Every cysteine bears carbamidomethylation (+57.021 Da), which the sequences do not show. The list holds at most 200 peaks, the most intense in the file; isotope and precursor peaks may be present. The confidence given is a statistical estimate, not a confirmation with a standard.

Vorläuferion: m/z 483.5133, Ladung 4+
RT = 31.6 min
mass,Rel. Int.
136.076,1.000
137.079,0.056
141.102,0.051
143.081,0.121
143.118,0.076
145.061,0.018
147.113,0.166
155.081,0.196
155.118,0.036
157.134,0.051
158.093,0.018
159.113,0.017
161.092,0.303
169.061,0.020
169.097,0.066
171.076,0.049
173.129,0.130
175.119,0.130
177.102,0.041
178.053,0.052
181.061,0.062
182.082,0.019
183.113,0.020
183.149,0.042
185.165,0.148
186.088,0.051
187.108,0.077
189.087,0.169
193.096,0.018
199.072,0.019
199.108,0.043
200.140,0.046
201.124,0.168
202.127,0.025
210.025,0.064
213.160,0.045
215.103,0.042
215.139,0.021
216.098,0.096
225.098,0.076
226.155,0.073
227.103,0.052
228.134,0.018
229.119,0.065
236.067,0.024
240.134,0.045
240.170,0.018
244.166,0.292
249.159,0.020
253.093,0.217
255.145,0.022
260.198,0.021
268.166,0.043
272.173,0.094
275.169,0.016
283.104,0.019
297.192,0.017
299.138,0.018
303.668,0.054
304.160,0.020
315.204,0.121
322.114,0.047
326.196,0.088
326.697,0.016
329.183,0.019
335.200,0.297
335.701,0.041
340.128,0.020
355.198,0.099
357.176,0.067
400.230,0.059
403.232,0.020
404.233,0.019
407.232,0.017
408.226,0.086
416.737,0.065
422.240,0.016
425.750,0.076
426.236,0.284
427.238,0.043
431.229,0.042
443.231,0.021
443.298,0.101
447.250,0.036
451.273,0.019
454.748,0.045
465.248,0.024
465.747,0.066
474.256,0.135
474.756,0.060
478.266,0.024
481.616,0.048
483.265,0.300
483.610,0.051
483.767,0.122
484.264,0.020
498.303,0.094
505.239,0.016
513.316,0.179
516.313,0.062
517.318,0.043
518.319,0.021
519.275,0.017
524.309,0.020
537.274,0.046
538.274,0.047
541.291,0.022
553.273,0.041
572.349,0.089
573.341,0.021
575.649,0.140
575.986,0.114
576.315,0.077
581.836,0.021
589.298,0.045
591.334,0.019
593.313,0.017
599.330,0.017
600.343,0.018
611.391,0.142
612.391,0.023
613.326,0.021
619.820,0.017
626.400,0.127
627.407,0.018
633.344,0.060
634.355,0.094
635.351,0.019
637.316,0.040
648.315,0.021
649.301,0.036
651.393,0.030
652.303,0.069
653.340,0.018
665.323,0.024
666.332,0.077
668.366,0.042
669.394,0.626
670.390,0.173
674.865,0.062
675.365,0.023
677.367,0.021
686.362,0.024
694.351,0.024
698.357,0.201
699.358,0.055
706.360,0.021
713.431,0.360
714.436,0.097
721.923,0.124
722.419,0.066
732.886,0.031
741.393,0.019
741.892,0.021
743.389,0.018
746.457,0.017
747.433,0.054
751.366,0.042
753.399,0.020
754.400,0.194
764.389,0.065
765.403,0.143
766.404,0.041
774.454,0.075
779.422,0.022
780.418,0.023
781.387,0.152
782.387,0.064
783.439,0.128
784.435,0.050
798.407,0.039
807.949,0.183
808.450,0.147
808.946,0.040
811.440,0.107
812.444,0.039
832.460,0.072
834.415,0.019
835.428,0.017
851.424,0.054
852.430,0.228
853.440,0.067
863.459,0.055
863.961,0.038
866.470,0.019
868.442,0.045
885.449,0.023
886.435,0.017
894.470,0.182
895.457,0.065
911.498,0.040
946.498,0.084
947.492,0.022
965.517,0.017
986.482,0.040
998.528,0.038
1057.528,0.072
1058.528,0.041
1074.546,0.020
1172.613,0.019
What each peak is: imm(Y) (136.076) | imm(Y) isotope (137.079) | y1 (147.113) | a2 (161.092) | b2-H2O (171.076) | b2 (189.087) | y2-H2O (226.155) | y2 (244.166) | y3-H2O (297.192) | b3-H2O (299.138) | y3 (315.204) | y6-H2O(2+) (326.196) | y6-H2O(2+) isotope (326.697) | EKA internal (329.183) | y6(2+) (335.200) | y6(2+) isotope (335.701) | PEK internal (355.198) | y7(2+) (416.737) | PEKA internal (426.236) | PEKA internal isotope (427.238) | y4 (443.298) | y12(3+) (481.616) | IRVE internal (498.303) | b10-H2O(2+) (541.291) | y6 (669.394) | y12(2+) (721.923) | y12(2+) isotope (722.419) | y14(2+) (807.949) | y14(2+) isotope (808.450) | y14(2+) 2nd isotope (808.946) | y7 (832.460) | b15-H2O(2+) (835.428) | y15-NH3(2+) (863.459) | y15-NH3(2+) isotope (863.961)
Call: TSQGDIRVELYPEKAPK
Probability: 99%
Monoisotopic mass: 1930.0160 Da | Explained intensity: 33% | Bond coverage: 9 of 16
Probable second peptide in the scan: GPLGYAM(+15.99)IK (2+), giving b2 (155.081) | y2 (260.198) | b3 (268.166) | y3 (407.232) | y6 (698.357) | y7 (811.440)

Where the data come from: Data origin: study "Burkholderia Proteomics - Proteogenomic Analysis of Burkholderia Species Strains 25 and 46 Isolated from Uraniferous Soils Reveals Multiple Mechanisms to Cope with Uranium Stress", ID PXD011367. The sample was prepared from Burkholderia sp. H5.7(2011). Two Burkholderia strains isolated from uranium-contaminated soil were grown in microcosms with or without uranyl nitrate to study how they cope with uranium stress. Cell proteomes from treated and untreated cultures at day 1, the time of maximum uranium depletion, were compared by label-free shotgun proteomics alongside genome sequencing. The sample: strain: SRS-46; genome: SAMN08567954; material: cells; treatment: uranyl nitrate; dose: 1000 µM uranium; time: 1 day; medium: 4 M medium with 0.04% yeast extract. Proteins were proteolysed with trypsin. Instrument = Q Exactive.